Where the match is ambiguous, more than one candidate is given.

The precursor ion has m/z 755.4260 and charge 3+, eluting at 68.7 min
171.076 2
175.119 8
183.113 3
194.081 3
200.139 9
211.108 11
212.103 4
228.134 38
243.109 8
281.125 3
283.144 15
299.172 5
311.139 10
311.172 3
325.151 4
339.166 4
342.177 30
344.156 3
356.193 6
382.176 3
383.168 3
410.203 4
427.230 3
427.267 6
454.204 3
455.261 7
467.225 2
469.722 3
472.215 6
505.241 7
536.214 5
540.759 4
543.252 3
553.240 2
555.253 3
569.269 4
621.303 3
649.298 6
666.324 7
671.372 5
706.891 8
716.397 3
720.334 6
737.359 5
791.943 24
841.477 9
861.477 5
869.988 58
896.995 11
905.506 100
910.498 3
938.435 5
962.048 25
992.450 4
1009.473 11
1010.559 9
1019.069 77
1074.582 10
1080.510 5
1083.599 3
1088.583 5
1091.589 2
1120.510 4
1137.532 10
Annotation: 175.119 is y1 | 200.139 is a2 | 211.108 is b2-NH3 | 228.134 is b2 | 243.109 is internal QN | 299.172 is internal NIA | 325.151 is b3-NH3 | 342.177 is b3 | 356.193 is internal QNI | 427.230 is internal QNIA | 427.267 is a4 | 455.261 is b4 | 671.372 is y11^2+ | 706.891 is y12^2+ | 791.943 is y14^2+ | 841.477 is y15^2+ | 861.477 is y16-NH3^2+ | 869.988 is y16^2+ | 896.995 is y17-NH3^2+ | 905.506 is y17^2+ | 962.048 is y18^2+ | 1010.559 is y19-NH3^2+ | 1019.069 is y19^2+ | 1091.589 is y9
Best match: VQNIAGVAVAHINGFISELRR
P(correct): 99%
Molecular formula: C100H166N32O28 | Precursor error: +0.5 ppm | Share of listed intensity explained: 71% | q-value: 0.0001 | Precursor neutral mass: 2263.256 Da

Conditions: Species: Drosophila melanogaster. Experimental condition: material: ovary; genotype: transgenic Zucchini-TurboID; treatment: bait: Zucchini-TurboID; extract: streptavidin-enriched biotinylated peptides. The peptides come from proteins digested with trypsin. How were the spectra acquired? On Orbitrap Eclipse, using HCD.